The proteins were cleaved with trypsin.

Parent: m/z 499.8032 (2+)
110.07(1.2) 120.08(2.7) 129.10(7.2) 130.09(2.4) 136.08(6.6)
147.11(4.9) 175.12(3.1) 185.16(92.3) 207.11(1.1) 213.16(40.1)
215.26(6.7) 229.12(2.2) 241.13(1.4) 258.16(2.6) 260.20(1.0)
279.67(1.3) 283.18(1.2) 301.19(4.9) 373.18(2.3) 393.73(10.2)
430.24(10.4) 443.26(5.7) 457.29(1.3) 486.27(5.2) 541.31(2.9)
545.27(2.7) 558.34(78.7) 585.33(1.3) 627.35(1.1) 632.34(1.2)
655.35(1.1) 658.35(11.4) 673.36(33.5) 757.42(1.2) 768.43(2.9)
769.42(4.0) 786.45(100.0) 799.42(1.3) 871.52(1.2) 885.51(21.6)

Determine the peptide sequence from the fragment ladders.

The precursor ion (m/z 499.8032, charge 2+) has a neutral mass of 997.592 Da.

y series read C-terminus first; origin at water plus a proton (19.018):
y1 147.11: +128.09 = K
y3 301.19: +154.08 = maybe G + P; order not shown
y4 457.29: +156.10 = R
y5 558.34: +101.05 = T
y6 673.36: +115.02 = D
y7 786.45: +113.09 = L/I
y8 885.51: +99.06 = V
Intact peptide (MH+) less the final y ion: 113.09 = L/I

Reading, N- to C-terminus: LVLDTR[154.08 Da]K (unresolved stretches are given as masses). L is written for L/I.

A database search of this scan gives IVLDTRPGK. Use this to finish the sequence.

154.08 Da is PG, whose residues add up to 154.074.
Its calculated mass is 997.592 Da, and the precursor gives 997.592.

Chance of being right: 0.99
Peak identities: y1 (147.11); y3 (301.19); y4 (457.29); y5 (558.34); y5++ (279.67); y6 (673.36); y7 (786.45); y7++ (393.73); y8 (885.51); y8++ (443.26); b2 (213.16); y1-H2O (129.10); y1-NH3 (130.09); y3-H2O (283.18); y5-NH3 (541.31); y6-H2O (655.35); y7-H2O (768.43); y7-NH3 (769.42); a2 (185.16); internal LD (229.12); internal TR (258.16); internal DTR (373.18); internal LDTR (486.27)